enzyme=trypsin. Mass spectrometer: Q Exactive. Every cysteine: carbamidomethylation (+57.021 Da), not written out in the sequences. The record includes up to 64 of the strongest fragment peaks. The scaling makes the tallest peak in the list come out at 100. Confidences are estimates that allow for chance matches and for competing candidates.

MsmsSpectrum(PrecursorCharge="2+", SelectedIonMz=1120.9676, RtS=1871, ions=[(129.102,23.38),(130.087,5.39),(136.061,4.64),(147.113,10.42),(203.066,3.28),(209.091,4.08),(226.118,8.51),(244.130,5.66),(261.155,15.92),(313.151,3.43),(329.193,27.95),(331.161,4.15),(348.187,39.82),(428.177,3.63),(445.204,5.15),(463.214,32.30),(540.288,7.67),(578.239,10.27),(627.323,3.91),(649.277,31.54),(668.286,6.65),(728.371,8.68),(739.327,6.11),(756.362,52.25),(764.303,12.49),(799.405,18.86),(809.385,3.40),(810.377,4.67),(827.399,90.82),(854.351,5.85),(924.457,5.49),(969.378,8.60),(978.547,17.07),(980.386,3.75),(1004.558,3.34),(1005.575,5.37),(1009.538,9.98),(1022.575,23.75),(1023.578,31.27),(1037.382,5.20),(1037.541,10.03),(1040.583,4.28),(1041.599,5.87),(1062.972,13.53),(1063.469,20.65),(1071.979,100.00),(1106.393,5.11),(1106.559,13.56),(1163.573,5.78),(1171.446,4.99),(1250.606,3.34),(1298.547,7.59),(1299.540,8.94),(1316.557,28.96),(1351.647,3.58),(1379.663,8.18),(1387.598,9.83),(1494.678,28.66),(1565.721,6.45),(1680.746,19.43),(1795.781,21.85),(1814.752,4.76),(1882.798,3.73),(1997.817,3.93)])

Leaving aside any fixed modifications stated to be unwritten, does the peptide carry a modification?
Yes. Modification entry: phosphorylation on S11.

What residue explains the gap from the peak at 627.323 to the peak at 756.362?
The gap equals 129.039 and corresponds to glutamate (E), which has a residue mass of 129.043.

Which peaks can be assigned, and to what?
147.11 [y1 +K], 261.16 [y2 +N], 348.19 [y3 +S], 463.21 [y4 +D], 578.24 [y5 +D], 649.28 [y6 +A], 764.30 [y7 +D], 980.39 [y9 +SE], 329.19 [b3 +TAR], 540.29 [b5 +PN], 627.32 [b6 +S], 756.36 [b7 +E], 827.40 [b8 +A], 924.46 [b9 +P], 1037.54 [b10 +L], 129.10 [y1-H2O], 130.09 [y1-NH3], 244.13 [y2-NH3], 331.16 [y3-NH3], 445.20 [y4-H2O], 1316.56 [y13-H3PO4], 1387.60 [y14-H3PO4], 1814.75 [y18-H3PO4], 809.39 [b8-H2O], 810.38 [b8-NH3], 1106.56 [b11-H3PO4], 1163.57 [b12-H3PO4], 1250.61 [b13-H3PO4], 1379.66 [b14-H3PO4], 1494.68 [b15-H3PO4], 1565.72 [b16-H3PO4], 1680.75 [b17-H3PO4], 1795.78 [b18-H3PO4], 1882.80 [b19-H3PO4], 728.37 [a7], 799.41 [a8], 1009.54 [a10], 1071.98 [precursor-H3PO4(2+)], 203.07 [int(DS)], 428.18 [int(PNSE)]

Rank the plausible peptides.
TARPNSEAPLS(+79.97)GSEDADDSNK - confident, 98%

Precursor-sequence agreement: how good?
A theoretical m/z of 1120.9688 puts the error at -1.1 ppm.

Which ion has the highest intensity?
The ion at m/z 1071.979 is precursor-H3PO4(2+), corresponding to the whole peptide after loss of phosphoric acid.

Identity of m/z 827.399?
m/z 827.399, ion b8, the first 8 residues (TARPNSEA), charge 1+.

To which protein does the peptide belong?
Eukaryotic translation initiation factor 5B (Eif5b, Q05D44), residues 127 to 147.